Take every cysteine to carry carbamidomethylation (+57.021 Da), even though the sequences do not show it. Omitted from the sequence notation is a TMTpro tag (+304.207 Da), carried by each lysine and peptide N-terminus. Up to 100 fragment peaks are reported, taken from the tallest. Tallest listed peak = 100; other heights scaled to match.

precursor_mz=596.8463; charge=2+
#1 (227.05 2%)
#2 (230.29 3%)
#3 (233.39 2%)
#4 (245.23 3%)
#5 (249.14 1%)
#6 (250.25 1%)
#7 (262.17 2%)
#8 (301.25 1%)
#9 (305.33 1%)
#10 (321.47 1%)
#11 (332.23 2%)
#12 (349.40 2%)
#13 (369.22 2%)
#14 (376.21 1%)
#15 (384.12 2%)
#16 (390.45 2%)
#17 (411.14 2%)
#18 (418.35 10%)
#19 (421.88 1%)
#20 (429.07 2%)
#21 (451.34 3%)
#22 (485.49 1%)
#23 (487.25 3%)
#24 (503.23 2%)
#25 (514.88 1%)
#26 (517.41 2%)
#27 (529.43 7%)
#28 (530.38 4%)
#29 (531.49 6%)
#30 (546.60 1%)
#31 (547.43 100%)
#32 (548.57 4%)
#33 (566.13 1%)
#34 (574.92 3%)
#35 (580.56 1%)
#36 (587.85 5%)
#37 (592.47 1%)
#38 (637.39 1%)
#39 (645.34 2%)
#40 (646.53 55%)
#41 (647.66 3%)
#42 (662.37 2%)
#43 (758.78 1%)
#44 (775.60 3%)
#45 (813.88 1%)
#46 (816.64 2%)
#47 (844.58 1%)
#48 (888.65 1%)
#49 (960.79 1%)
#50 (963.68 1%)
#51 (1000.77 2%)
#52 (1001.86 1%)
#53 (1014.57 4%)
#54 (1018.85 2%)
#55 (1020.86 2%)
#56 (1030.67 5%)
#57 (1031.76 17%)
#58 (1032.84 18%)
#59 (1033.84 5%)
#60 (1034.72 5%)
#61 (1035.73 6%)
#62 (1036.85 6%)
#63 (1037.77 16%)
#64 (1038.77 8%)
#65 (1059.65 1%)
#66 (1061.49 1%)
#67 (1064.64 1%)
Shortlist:
  LLDPTSSR (99%)
Chemical formula: C45[13C]7H90N12[15N]2O17
Calculated monoisotopic mass: 1191.6784 Da
Error: -0.3 ppm
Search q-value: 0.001
From protein: Mannosyl-oligosaccharide glucosidase (MOGS, Q13724)
Location: 701-708
Stretches of unproven order: P4-R8
Assignments:
  245.23 y2-NH3
  390.45 a1
  418.35 b1
  529.43 y5-H2O
  531.49 b2
  547.43 y5
  548.57 y5 isotope
  587.85 precursor-H2O 2+
  646.53 b3
  647.66 b3 isotope
  662.37 y6
  775.60 y7
  816.64 a5

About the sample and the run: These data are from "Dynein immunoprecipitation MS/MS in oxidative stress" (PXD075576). The sample originates from Homo sapiens. Dynein immunoprecipitation; on-bead reduction, alkylation, trypsin digestion; TMTpro 18plex labelling, pooled, high-pH reverse-phase fractionation; nanoLC C18 on Orbitrap Eclipse with FAIMS (three compensation voltages), real-time search SPS-MS3 reporter quantification. Enzyme used for proteolysis: trypsin. How were the spectra acquired? On Orbitrap Eclipse, using HCD. Fragment masses are of low resolution, good to about 0.5 m/z.